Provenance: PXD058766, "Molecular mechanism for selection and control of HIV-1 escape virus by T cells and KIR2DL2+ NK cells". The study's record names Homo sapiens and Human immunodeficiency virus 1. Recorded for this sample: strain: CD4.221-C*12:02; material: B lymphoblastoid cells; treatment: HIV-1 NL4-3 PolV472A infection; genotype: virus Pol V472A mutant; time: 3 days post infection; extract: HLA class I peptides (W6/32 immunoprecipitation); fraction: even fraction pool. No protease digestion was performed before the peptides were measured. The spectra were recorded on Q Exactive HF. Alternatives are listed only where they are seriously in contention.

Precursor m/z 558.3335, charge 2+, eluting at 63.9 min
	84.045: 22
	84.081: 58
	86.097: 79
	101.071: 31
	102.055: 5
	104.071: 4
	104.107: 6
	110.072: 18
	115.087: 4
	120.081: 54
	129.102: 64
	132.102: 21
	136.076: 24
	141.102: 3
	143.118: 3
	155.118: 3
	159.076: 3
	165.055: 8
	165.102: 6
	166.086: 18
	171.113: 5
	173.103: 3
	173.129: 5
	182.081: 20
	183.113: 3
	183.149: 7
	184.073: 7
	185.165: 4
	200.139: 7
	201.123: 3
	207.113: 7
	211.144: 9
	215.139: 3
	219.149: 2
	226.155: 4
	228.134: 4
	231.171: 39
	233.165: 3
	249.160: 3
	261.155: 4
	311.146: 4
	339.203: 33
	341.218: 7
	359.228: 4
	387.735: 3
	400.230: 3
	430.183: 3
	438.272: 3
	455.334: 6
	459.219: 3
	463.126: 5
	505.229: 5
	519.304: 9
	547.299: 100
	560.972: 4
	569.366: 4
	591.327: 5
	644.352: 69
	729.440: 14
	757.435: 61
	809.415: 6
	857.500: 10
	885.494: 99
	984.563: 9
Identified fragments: [(84.045, "immonium Q-NH3"), (86.097, "immonium L/I"), (101.071, "immonium Q"), (120.081, "immonium F"), (132.102, "y1"), (183.149, "int PL-CO"), (200.139, "int QV-CO"), (211.144, "int PL"), (228.134, "int QV"), (231.171, "y2"), (339.203, "int PLQ"), (341.218, "y3-H2O"), (359.228, "y3"), (400.230, "b4"), (438.272, "int PLQV"), (519.304, "a5"), (547.299, "b5"), (569.366, "y5"), (644.352, "b6"), (729.440, "a7"), (757.435, "b7"), (857.500, "a8"), (885.494, "b8"), (984.563, "b9")]
Rank 1: RAATFPLQVL
Certainty: secure, 99%
Alternative assignments: none
Chemical formula: C52H86N14O13 | Mass error: +2.3 ppm | Share of listed intensity explained: 67% | Bonds covered: 6 of 9 | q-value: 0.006 | Neutral mass: 1114.652 Da